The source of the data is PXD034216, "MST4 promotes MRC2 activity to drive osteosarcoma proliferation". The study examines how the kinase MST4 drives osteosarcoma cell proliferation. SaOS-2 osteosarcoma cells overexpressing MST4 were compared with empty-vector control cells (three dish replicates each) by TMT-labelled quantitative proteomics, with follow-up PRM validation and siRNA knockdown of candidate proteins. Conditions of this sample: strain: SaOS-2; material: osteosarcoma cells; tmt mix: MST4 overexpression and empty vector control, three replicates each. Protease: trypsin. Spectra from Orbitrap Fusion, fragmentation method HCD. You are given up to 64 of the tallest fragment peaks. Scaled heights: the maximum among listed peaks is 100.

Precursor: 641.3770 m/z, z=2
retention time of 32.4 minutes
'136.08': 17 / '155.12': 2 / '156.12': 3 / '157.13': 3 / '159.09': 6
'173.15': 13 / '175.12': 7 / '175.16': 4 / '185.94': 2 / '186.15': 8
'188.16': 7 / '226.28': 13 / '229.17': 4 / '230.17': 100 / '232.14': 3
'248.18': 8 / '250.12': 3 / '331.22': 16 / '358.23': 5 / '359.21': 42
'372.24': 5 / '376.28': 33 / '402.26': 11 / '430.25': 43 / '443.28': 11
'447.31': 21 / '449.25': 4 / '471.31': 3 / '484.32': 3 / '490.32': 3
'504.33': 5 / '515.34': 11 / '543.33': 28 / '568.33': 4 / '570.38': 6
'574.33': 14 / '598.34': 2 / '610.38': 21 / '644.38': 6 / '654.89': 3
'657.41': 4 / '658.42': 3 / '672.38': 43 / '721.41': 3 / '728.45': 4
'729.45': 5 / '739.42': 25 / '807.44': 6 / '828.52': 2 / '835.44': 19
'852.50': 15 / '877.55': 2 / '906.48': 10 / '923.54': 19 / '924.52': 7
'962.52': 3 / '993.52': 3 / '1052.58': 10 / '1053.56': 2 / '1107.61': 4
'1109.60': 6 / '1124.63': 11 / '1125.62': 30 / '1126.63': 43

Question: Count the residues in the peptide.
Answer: Number of residues: 7.

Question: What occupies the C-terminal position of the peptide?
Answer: Lysine [K].

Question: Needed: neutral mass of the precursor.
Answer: Take the m/z, subtract 1.00728, multiply what remains by 2, and you get 1280.739 Da.

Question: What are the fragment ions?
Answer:
y1 +K(+229.16): 376.28
y3 +SF: 610.38
y4 +E: 739.42
y5 +I: 852.50
y6 +A: 923.54
b1 +(+229.16)-E: 359.21
b2 +A: 430.25
b3 +I: 543.33
b4 +E: 672.38
b6 +SF: 906.48
y4-H2O: 721.41
a1: 331.22
a2: 402.26
a3: 515.34
a4: 644.38
intact tag: 230.17

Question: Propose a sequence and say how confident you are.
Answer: (+229.16)-EAIESFK(+229.16)
Chance of being right: 90%
Next best: -